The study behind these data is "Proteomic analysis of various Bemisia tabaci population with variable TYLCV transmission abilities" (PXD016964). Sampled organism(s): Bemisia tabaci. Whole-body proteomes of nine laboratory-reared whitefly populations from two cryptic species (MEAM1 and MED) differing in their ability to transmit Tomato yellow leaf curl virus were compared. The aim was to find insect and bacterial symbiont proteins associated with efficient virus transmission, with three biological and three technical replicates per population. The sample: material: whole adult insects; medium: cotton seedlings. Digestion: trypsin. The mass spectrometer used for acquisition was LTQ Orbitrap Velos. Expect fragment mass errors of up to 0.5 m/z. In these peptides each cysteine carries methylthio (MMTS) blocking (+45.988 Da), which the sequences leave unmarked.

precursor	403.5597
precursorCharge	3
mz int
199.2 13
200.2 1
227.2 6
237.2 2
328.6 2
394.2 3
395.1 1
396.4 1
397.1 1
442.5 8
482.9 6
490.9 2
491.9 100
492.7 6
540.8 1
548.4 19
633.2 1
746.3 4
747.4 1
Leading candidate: LIVHLCHSLK, 0.99
Chemical formula: C54H93N15O12S2 | Monoisotopic mass: 1207.6570 Da | Precursor mass error: +0.3 ppm | Explained intensity: 89% | Cleavages seen: 5 of 9 | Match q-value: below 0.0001 | Taxon: Bemisia tabaci | Precursor neutral mass: 1207.657 Da | Order taken from the database: C6-K10
Peaks accounted for: 199.2 (a2), 227.2 (b2), 442.5 (y7 2+), 482.9 (y8-H2O 2+), 491.9 (y8 2+), 548.4 (y9 2+), 633.2 (y5), 746.3 (y6), 747.4 (y6 13C)